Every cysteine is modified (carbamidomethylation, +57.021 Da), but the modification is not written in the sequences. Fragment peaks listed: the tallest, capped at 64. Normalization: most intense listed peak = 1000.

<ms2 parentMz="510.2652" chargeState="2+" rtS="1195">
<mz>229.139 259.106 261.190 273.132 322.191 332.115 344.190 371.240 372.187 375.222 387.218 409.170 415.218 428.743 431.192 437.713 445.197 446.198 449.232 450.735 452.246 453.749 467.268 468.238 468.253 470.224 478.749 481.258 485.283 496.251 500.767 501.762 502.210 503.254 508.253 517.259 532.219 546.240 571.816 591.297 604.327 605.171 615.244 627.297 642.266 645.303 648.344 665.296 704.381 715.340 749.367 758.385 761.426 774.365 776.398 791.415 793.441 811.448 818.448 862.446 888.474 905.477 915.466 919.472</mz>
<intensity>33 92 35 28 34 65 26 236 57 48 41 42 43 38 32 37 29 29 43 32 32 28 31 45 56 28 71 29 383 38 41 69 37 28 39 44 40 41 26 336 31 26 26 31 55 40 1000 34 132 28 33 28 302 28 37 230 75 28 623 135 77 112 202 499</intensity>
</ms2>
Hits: {"NSGLYNPVR": "almost certain"}
Intensity explained: 47%; Backbone bonds with an ion: 6 of 8; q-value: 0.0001; Neutral mass: 1018.516 Da; Order not fixed by the main ion series: P7-R9
Fragment matches:
b3 259.106
a4 344.190
y3 371.240
b4 372.187
y4-H2O 467.268
y4-NH3 468.253
y4 485.283
y5 648.344
y6 761.426
y7 818.448
y8 905.477

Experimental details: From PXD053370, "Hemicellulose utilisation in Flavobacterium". Origin (species): Flavobacterium sp. F52. Experimental condition: material: whole cells; medium: minimal A medium with glucose. The proteins were cleaved with trypsin. Spectra from Orbitrap Fusion.